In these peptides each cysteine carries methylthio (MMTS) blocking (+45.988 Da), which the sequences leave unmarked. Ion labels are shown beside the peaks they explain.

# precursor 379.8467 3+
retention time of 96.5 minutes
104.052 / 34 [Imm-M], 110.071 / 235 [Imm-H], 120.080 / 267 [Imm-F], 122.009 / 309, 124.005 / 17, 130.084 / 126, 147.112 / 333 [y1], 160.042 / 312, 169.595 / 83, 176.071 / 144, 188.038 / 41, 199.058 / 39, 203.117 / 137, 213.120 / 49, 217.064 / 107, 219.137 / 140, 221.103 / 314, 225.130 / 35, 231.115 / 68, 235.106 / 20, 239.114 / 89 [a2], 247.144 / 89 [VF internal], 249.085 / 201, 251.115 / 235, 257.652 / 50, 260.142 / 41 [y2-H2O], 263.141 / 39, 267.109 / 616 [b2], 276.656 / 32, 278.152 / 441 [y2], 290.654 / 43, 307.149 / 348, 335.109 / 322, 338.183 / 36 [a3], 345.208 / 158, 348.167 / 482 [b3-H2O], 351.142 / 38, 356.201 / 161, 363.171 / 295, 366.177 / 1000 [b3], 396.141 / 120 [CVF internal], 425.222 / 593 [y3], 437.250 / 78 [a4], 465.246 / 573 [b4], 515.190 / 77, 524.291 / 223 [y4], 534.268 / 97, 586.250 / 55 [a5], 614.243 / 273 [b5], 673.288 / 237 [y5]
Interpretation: HEVVCVFMK
Reliability: secure
Also possible: none
Modified residues: only the fixed ones
Calculated mass: 1136.5181 Da
Share of listed intensity explained: 59%
Bonds covered: 7 of 8
Source protein: Novel secreted protein 16 (nsp-16, G3C8V7)
Location: 144-152
Residues the ladder does not order: H1-E2

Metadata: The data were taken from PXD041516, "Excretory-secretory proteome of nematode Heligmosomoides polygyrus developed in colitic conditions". The sample was obtained from Heligmosomoides polygyrus bakeri. The protease here was trypsin. Spectra from LTQ Orbitrap Elite.